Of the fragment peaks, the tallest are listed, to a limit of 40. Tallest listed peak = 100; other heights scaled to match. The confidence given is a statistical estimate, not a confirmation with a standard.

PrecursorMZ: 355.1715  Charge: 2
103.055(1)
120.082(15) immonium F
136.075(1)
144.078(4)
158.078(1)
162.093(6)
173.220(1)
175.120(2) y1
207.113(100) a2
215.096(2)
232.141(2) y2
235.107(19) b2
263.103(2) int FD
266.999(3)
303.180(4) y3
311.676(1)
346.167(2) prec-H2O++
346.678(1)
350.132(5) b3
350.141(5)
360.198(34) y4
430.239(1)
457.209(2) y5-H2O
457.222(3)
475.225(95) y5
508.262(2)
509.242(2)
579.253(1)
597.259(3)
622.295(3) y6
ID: SFDGAGR - 90%
Monoisotopic mass: 708.3191 Da
Share of listed intensity explained: 88%
Bonds covered: 6 of 6
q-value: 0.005
Order not fixed by the main ion series: none

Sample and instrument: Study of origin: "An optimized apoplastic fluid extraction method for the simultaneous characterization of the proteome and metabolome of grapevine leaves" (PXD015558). The biological source of the sample is Vitis vinifera. Sample details: material: leaf apoplastic fluid; extract: apoplastic proteins, methanol/ammonium acetate precipitated, in-gel trypsin digest. Protein cleavage by trypsin. MS/MS acquired on TripleTOF 6600.